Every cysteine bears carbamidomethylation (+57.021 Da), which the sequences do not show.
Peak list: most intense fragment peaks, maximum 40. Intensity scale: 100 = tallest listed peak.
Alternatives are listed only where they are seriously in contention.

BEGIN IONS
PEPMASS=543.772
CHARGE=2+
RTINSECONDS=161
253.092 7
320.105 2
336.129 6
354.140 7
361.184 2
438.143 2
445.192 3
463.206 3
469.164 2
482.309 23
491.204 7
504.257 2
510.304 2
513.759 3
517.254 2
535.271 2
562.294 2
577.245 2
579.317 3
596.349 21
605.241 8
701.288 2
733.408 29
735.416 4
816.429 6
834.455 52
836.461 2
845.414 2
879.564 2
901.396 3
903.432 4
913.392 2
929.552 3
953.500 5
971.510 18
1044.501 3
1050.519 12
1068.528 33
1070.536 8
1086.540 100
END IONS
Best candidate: DHTHNPPIR
Posterior probability: 99%
Alternatives: -
Theoretical neutral mass: 1085.5366 Da
Intensity explained: 70%
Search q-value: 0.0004
Observed mass: 1085.529 Da
Residues whose order the peaks leave open: P6-R9
Labelled peaks: {"253.092": "b2", "336.129": "b3-H2O", "354.140": "b3", "482.309": "y4", "577.245": "a5", "579.317": "y5-NH3", "596.349": "y5", "605.241": "b5", "733.408": "y6", "834.455": "y7", "953.500": "y8-H2O", "971.510": "y8", "1086.540": "precursor"}

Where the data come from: The digestion used trypsin. The spectra were recorded on timsTOF Pro.